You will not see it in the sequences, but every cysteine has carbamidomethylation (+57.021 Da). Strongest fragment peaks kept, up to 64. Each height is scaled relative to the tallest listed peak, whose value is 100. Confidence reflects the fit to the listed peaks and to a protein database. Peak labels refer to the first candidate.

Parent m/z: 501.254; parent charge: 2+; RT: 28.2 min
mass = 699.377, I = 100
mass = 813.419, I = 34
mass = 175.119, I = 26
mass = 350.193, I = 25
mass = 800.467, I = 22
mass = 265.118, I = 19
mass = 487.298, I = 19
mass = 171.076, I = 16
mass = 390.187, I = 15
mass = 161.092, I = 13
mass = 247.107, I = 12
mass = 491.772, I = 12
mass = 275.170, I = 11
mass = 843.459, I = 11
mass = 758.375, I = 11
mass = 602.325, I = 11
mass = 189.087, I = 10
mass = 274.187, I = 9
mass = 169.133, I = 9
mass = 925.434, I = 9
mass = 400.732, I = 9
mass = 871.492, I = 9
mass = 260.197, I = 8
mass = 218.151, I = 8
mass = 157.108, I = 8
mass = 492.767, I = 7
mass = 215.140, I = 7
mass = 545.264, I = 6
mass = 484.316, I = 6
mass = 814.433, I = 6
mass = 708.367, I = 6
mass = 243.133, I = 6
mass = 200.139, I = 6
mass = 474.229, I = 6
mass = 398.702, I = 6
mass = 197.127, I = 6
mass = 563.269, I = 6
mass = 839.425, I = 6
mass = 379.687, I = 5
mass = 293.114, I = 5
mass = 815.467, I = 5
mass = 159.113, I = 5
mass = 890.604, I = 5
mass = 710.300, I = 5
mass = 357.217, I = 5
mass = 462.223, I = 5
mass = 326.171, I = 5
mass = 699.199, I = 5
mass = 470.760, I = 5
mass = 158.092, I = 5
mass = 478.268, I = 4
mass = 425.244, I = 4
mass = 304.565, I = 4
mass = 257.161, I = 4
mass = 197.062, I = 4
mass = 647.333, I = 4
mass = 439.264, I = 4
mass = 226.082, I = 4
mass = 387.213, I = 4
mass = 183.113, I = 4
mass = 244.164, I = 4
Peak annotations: 175.119 y1 +R; 274.187 y2 +V; 487.298 y4 +NV; 602.325 y5 +D; 699.377 y6 +P; 350.193 y6++; 813.419 y7 +N; 189.087 b2 +ST; 157.108 y1-H2O; 158.092 y1-NH3; 257.161 y2-NH3; 398.702 y7-NH3++; 171.076 b2-H2O; 161.092 a2
Proposed peptides:
1) STNPDNVVR	99%
Modified residues: none | Molecular formula: C40H68N14O16 | Calculated monoisotopic mass: 1000.4938 Da | Explained intensity: 46% | Bonds covered: 6 of 8 | Source protein: Small ribosomal subunit protein uS5 (rpsE, O67563) | Position in protein: 147-155 | Protein's organism: Aquifex aeolicus | Termini: one end was not made by the enzyme

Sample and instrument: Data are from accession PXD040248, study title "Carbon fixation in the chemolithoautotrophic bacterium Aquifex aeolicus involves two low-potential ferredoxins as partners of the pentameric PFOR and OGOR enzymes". This one is from Aquifex aeolicus. Sample conditions: strain: VF5; material: cells; medium: SME mineral medium with thiosulfate under H2/CO2; time: late exponential phase; extract: total protein extract (5% SDS), S-Trap digestion. The proteins were cleaved with trypsin. Mass spectrometer: Q Exactive. Fragmentation method: HCD.